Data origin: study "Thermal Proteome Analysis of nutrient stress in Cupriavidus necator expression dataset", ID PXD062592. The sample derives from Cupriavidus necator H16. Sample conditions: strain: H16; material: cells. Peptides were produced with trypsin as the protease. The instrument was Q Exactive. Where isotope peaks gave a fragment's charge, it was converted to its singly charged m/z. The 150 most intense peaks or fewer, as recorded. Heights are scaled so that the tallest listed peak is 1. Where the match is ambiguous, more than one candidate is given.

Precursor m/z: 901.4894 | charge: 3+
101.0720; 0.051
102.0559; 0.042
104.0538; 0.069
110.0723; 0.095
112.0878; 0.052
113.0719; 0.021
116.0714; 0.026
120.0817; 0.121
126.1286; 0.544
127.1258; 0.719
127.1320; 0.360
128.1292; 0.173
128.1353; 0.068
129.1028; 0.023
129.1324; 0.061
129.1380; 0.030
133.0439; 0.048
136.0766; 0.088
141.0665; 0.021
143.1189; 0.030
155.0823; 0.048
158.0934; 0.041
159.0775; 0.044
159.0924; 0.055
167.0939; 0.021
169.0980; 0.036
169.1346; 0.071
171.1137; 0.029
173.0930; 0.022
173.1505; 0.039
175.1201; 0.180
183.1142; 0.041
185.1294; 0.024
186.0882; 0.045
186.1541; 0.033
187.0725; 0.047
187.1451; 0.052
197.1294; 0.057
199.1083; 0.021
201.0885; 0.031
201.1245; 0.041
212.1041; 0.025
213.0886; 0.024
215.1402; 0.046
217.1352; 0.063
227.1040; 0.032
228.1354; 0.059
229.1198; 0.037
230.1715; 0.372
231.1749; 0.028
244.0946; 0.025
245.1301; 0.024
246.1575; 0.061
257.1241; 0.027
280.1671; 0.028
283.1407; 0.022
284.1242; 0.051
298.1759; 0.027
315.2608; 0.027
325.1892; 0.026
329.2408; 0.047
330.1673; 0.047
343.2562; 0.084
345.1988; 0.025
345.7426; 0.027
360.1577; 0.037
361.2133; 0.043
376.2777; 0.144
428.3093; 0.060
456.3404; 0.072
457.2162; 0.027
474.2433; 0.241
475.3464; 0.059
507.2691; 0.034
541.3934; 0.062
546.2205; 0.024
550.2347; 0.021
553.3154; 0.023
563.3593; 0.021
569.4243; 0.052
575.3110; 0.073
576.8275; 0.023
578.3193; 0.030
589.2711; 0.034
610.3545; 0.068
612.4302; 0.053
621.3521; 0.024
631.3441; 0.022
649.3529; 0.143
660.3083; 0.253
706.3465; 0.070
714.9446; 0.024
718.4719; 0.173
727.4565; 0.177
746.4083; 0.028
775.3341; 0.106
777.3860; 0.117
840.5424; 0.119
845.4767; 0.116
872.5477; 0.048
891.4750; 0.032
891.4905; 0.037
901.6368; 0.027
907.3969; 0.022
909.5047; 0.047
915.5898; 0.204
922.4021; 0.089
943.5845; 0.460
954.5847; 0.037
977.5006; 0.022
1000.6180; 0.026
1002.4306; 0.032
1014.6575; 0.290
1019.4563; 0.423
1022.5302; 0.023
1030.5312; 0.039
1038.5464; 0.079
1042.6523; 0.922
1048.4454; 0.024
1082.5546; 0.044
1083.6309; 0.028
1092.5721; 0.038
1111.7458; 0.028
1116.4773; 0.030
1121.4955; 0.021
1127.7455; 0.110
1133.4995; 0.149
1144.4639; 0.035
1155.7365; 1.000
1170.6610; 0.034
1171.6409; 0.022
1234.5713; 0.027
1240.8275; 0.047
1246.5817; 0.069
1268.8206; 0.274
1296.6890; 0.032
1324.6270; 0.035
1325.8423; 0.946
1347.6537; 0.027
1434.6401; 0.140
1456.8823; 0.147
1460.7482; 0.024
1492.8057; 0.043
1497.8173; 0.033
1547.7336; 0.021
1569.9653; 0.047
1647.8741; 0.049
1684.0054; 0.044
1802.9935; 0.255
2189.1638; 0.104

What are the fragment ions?
y1 +R at 175.1201; y2 +A at 246.1575; y4 +NN at 474.2433; y5 +D at 589.2711; y6 +A at 660.3083; y7 +D at 775.3341; y8 +F at 922.4021; y9 +P at 1019.4563; y10 +N at 1133.4995; y11 +L at 1246.5817; y13 +GM at 1434.6401; y14 +I at 1547.7336; y20^2 at 1171.6409; b1 +[TMT6plex]-M at 361.2133; b2 +K[TMT6plex] at 718.4719; b4 +PG at 872.5477; b5 +A at 943.5845; b6 +V at 1042.6523; b7 +L at 1155.7365; b8 +I at 1268.8206; b9 +G at 1325.8423; b10 +M at 1456.8823; b11 +L at 1569.9653; b12 +N at 1684.0054; y1-NH3 at 158.0934; y4-NH3 at 457.2162; y9-NH3 at 1002.4306; y10-NH3 at 1116.4773; a5 at 915.5898; a6 at 1014.6575; a7 at 1127.7455; a8 at 1240.8275; int. AV-CO at 143.1189; int. PG at 155.0823; int. DA-CO at 159.0775; int. AV at 171.1137; int. NA at 186.0882; int. DA at 187.0725; int. NP at 212.1041; int. PF-CO at 217.1352; int. LN at 228.1354; int. PF at 245.1301; int. LNP at 325.1892; int. PFD at 360.1577; int. PFDAD at 546.2205; imm. M at 104.0538; imm. R-NH3 at 112.0878; imm. F at 120.0817; tag ion at 230.1715; reporter at 126.1286; reporter at 127.1258; reporter at 127.1320; reporter at 128.1292; reporter at 128.1353; reporter at 129.1324; reporter at 129.1380; tag ion M+1 at 231.1749

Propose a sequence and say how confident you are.
1) [TMT6plex]-MK[TMT6plex]PGAVLIGMLNPFDADNNAR (99%)

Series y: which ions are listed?
y1, y2, y4, y5, y6, y7, y8, y9, y10, y11, y13, y14 and y20.

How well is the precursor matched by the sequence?
That is an error of +0.5 ppm, since the calculated m/z is 901.4889.